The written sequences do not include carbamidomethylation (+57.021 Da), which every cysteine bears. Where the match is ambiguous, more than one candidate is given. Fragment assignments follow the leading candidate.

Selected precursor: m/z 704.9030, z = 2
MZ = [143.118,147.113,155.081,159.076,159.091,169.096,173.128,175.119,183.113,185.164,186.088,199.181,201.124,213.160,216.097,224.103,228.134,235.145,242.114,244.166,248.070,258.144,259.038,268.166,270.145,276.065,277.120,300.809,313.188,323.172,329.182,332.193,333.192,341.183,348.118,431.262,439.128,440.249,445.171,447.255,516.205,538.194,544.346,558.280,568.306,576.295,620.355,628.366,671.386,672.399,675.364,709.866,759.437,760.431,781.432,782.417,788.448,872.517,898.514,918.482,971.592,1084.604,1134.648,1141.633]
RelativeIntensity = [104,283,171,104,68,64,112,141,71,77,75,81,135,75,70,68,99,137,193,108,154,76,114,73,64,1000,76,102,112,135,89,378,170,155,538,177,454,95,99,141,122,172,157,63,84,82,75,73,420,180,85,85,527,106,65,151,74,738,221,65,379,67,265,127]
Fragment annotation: 147.11 y1 +K, 333.19 y2 +W, 671.39 y6, 898.51 y8 +VQ, 1084.60 y10 +SV, 1141.63 y11 +G, 268.17 b3 +GLP, 782.42 y7-NH3, 143.12 a2, 159.09 imm W
Match: GLPGSVVQPAGIWK
Reliability: 0.90
Molecular formula: C66H105N17O17
Backbone bonds with an ion: 6 of 13
Precursor neutral mass: 1407.791 Da
Stretches of unproven order: G1-P3, S5-V6, V7-Q8, P9-I12
Further peaks fit a co-eluting peptide: DCYVLSQLVGQK, 2+, precursor 705.36. Ions: 276.07 b2, 332.19 y3, 431.26 y4, 439.13 b3, 538.19 b4, 544.35 y5, 672.40 y6, 759.44 y7, 872.52 y8, 971.59 y9, 1134.65 y10

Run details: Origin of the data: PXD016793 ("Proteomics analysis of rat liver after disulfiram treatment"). Organism(s): Rattus norvegicus. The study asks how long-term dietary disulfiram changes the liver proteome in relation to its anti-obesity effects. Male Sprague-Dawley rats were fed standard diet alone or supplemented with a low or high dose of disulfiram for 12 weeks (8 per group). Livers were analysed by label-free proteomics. Sample conditions: strain: Sprague-Dawley; material: liver; treatment: disulfiram; dose: 100 mg/kg body weight; medium: standard diet; time: 12 weeks. Proteins were proteolysed with trypsin. Measured on Q Exactive (HCD).